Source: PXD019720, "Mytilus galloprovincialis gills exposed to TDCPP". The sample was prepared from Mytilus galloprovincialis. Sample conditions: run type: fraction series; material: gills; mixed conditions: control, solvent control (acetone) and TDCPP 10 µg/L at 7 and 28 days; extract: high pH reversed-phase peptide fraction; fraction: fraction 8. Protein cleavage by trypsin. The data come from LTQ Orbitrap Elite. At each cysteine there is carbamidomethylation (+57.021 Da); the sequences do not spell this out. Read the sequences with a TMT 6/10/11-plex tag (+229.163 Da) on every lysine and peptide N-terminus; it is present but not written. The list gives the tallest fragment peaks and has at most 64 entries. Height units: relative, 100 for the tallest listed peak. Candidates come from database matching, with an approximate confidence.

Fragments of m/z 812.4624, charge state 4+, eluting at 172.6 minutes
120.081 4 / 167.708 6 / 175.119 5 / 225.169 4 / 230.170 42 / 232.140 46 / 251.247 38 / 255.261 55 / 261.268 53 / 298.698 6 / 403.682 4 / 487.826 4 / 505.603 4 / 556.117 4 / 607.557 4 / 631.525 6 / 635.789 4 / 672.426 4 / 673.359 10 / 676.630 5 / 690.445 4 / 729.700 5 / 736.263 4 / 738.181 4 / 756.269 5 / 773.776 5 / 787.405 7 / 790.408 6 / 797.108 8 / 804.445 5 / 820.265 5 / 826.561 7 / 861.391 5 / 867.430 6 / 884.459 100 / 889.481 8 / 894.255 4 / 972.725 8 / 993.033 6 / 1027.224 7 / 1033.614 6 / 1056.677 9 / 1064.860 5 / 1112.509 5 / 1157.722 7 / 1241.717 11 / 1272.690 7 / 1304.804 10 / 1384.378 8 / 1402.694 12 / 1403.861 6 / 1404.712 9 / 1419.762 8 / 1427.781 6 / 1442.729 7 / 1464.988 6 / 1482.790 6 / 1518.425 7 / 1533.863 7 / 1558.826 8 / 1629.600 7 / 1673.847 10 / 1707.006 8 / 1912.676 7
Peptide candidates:
* LKELGGTFVAVDMWKPNVQVDGR	99%
Modified residues: only the fixed ones
Chemical formula: C139[13C]12H243N34[15N]3O39S
Backbone bonds with an ion: 13 of 22
From protein: DJ-1/PfpI domain-containing protein (MGAL_10B009790, A0A8B6DHR2)
Residues whose order the peaks leave open: L1-G6, A10-V11, V18-D21
Fragment matches: y8 884.459, y2 232.140, cleaved tag 230.170, y9 1241.717, b8 1304.804, y6 673.359, y12 1673.847, b6 1056.677, y11 1558.826, b7 1157.722, y7 787.405, y10 1427.781, internal-DMWK 790.408, b9 1403.861, y8-NH3 867.430, y1 175.119, F immonium 120.081